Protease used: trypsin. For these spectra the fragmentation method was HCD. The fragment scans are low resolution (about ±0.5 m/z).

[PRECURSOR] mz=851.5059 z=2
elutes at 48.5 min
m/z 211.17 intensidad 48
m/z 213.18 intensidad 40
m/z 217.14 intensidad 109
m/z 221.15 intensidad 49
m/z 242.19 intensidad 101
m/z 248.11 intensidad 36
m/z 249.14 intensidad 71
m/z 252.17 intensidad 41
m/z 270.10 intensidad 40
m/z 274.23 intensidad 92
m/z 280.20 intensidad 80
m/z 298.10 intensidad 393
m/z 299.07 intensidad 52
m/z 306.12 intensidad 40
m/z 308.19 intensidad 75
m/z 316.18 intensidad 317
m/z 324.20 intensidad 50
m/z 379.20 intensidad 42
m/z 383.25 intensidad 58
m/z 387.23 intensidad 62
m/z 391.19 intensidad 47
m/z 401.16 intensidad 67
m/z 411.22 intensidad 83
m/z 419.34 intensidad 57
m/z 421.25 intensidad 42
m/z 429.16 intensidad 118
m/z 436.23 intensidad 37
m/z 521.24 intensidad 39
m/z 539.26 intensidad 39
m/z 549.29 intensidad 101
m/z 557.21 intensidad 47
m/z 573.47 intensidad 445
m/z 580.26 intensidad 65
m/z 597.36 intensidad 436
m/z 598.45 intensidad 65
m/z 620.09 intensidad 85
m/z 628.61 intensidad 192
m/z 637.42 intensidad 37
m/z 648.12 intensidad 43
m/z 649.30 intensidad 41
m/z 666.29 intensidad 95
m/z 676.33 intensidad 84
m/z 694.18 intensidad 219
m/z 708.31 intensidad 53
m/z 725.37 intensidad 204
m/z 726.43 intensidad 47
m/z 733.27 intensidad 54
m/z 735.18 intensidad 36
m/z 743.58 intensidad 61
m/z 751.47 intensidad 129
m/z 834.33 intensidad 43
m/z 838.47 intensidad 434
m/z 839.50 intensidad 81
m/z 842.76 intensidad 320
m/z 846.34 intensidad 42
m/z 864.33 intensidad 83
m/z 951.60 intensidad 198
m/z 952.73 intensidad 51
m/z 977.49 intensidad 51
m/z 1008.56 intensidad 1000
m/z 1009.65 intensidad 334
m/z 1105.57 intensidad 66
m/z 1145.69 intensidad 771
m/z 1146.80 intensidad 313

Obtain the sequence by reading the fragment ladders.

The 2+ precursor at m/z 851.5059 corresponds to a neutral mass of 1700.997 Da.

We read the y series from the C-terminus, starting from water plus a proton (19.018):
y2 274.23: +255.21 = a mass that would fit R + V
y3 387.23: +113.00 = L/I
y5 597.36: +210.13 = a mass that would fit L/I + P
y6 725.37: +128.01 = K/Q
y7 838.47: +113.10 = L/I
y8 951.60: +113.13 = L/I
y9 1008.56: +56.96 = G
y10 1145.69: +137.13 = H
What is left from the last y ion to MH+: 556.31 = a gap (residues unknown)

For the b series, read from the N-terminus and start from a proton (1.007):
b2 217.14: +216.13 = a mass that would fit D + T, or E + S
b3 316.18: +99.04 = V
b4 429.16: +112.98 = L/I
b5 557.21: +128.05 = K/Q
b7 751.47: +194.26 = a mass that would fit G + H, or P + P
b8 864.33: +112.86 = L/I
b9 977.49: +113.16 = L/I
b10 1105.57: +128.08 = K/Q

Combined: [216.13]VL(K/Q)HGLL(K/Q)[210.13]L[255.21]. These steps give only the mass of each gap. L stands for leucine or isoleucine, which have the same mass.

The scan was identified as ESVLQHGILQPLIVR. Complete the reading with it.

216.13: ES, 216.075 by calculation
210.13: PL, 210.137 by calculation
255.21: VR, 255.170 by calculation
Whole peptide: calculated 1700.994 Da, measured 1700.997.

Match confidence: 99%
Labelled peaks:
ion	m/z
y9	1008.56
y10	1145.69
y10^2	573.47
y5	597.36
y7	838.47
b3-H2O	298.10
y9 M+1	1009.65
parent-H2O^2	842.76
b3	316.18
y10 M+1	1146.80
b6 or y12^2	694.18
y6	725.37
y8	951.60
b7	751.47
b4	429.16
b2	217.14
a6	666.29
y2	274.23
b6-H2O	676.33
b4-H2O	411.22
b8	864.33
y7 M+1	839.50
a4	401.16
b10	1105.57
y5-NH3	580.26
y5 M+1	598.45
y3	387.23
y13^2	743.58
b7-H2O	733.27
y6-NH3	708.31
y8 M+1	952.73
b9	977.49
y6 M+1	726.43
b5	557.21
b8-H2O	846.34
b5-H2O	539.26
y11^2	637.42